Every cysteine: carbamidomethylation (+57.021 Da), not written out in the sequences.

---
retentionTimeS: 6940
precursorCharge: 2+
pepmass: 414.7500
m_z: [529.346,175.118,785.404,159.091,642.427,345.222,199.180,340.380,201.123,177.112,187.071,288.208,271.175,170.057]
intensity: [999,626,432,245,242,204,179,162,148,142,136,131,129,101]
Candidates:
  ADLLAGLR [very likely, 95%]
Modifications: none
Elemental formula: C36H65N11O11
Bonds covered: 4 of 7
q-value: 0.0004
Protein: L-threonine dehydratase (ilvA2, Q9I418)
Residues: 394-401
Measured neutral mass: 827.485 Da
Annotated peaks: 175.118 y1 | 187.071 b2 | 271.175 y2-NH3 | 345.222 y3 | 529.346 y5 | 642.427 y6

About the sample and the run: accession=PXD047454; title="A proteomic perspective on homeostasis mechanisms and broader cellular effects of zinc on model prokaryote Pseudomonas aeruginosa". Sample origin: Pseudomonas aeruginosa PAO1. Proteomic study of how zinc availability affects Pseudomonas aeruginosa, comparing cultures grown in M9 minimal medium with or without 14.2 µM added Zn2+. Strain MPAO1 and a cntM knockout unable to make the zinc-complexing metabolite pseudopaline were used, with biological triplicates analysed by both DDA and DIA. Sample conditions: material: cells; medium: M9 minimal medium; time: 16 h (mid-log phase). Proteins were digested with trypsin. Note that the instrument was Q Exactive.